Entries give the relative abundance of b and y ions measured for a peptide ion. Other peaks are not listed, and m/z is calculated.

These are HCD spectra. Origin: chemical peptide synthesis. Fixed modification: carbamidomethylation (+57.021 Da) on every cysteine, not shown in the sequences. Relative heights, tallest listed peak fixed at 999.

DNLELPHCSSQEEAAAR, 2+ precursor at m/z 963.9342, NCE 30
175.119 78 y1
230.077 473 b2
246.156 30 y2
317.193 38 y3
343.161 436 b3
388.230 106 y4
472.204 460 b4
517.273 87 y5
585.288 74 b5
623.267 351 y11++
646.315 41 y6
671.794 723 y12++
728.336 155 y13++
774.374 30 y7
792.857 32 y14++
819.400 37 b7
849.399 29 y15++
861.406 90 y8
906.421 60 y16++
948.438 231 y9
979.430 16 b8
1066.462 13 b9
1108.469 356 y10
1245.528 127 y11
1342.580 999 y12
1455.665 83 y13
1584.707 29 y14

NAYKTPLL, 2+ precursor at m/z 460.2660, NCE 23
132.102 519 y1
186.087 369 b2
245.186 57 y2
338.177 102 b6++
342.239 223 y3
349.151 62 b3
367.726 39 y6++
394.719 103 b7++
403.245 51 y7++
571.381 288 y5
578.293 44 b5
734.445 999 y6
788.430 251 b7
805.482 187 y7

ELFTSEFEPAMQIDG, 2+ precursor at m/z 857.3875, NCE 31
191.066 325 y2
243.134 643 b2
304.150 309 y3
390.202 236 b3
432.209 135 y4
491.250 182 b4
707.325 241 b6
731.339 999 y7
854.393 241 b7
983.436 619 b8
1151.526 436 b10

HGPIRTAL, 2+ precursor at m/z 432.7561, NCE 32
132.102 28 y1
195.088 449 b2
203.139 11 y2
281.166 27 b5++
331.690 20 b6++
335.716 13 y6++
364.227 4 y7++
367.209 44 b7++
405.224 19 b4
460.288 35 y4
561.326 7 b5
573.372 27 y5
670.425 566 y6
727.446 999 y7
733.410 6 b7

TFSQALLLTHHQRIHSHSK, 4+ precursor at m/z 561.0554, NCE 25
147.113 20 y1
249.123 130 b2
336.155 14 b3
556.809 226 b10++
569.657 76 y14+++
593.336 133 y15+++
636.022 50 y16+++
665.033 999 y17+++
684.356 81 y11++
714.056 63 y18+++
740.898 94 y12++
797.440 76 y13++
853.982 71 y14++
889.500 157 y15++

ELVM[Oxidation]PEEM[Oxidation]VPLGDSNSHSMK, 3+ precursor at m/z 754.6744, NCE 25
147.113 21 y1
243.134 178 b2
342.202 74 b3
365.185 23 y3
481.703 20 y9++
489.238 120 b4
502.244 15 y4
538.245 20 y10++
586.772 372 y11++
636.306 21 y12++
774.345 30 y14++
790.351 30 y7
844.376 28 b7
887.393 999 y16++
905.378 24 y8
960.910 189 y17++
962.400 168 y9
991.411 61 b8
1010.445 41 y18++
1075.484 52 y10
1090.479 79 b9
1172.536 365 y11

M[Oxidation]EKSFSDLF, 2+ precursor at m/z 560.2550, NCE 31
166.086 896 y1
277.085 91 b2
279.170 127 y2
405.180 66 b3
421.173 160 b7++
492.212 67 b4
639.281 103 b5
726.313 70 b6
841.340 999 b7
843.425 35 y7
954.424 146 b8

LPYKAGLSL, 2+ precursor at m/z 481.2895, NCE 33
132.102 167 y1
211.144 72 b2
219.134 285 y2
315.684 29 b6++
374.207 13 b3
415.742 77 b8++
424.747 999 y8++
573.340 15 b5
588.372 247 y6
630.361 221 b6
743.445 54 b7
751.435 519 y7
830.477 66 b8
848.488 324 y8

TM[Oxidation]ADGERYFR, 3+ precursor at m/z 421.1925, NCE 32
175.119 220 y1
243.129 5 y3++
249.090 45 b2
320.127 5 b3
321.180 115 y4++
322.187 55 y2
385.701 15 y5++
414.212 999 y6++
471.725 200 y7++
485.251 112 y3
507.244 921 y8++
580.761 112 y9++

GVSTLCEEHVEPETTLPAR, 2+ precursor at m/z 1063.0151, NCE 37
157.097 173 b2
175.119 201 y1
244.129 95 b3
343.209 341 y3
456.293 120 y4
557.341 49 y5
658.388 200 y6
884.484 999 y8
1013.526 416 y9
1112.595 358 y10
1249.654 354 y11
1378.696 117 y12
1507.739 114 y13
1667.769 68 y14

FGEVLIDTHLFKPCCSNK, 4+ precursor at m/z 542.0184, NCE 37
147.113 237 y1
205.097 607 b2
261.156 126 y2
334.140 302 b3
348.188 85 y3
383.155 118 y6++
433.208 65 b4
447.202 48 y7++
464.557 33 y11+++
502.899 31 y12+++
508.218 143 y4
520.736 29 y8++
540.594 45 y13+++
577.278 52 y9++
578.289 82 y14+++
645.808 249 y10++
668.249 64 y5
696.332 268 y11++
753.845 427 y12++
765.302 999 y6
810.387 397 y13++
866.929 218 y14++
893.397 259 y7
916.463 53 y15++
1040.465 464 y8
1153.549 256 y9

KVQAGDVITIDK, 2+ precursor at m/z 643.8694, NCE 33
147.113 454 y1
228.171 221 b2
262.140 999 y2
349.695 17 b7++
356.229 155 b3
375.224 342 y3
406.237 21 b8++
427.266 100 b4
456.761 79 b9++
476.271 806 y4
484.288 26 b5
530.288 21 y10++
589.356 361 y5
599.315 231 b6
688.424 268 y6
698.383 508 b7
803.451 80 y7
811.467 355 b8
860.472 477 y8
912.515 298 b9
931.509 645 y9
1025.599 104 b10
1059.568 627 y10
1140.626 151 b11
1158.636 445 y11

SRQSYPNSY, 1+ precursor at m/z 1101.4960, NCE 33
244.140 186 b2
372.199 76 b3
383.156 79 y3
459.231 145 b4
480.209 999 y4
622.294 232 b5
643.272 132 y5
833.390 118 b7
920.422 177 b8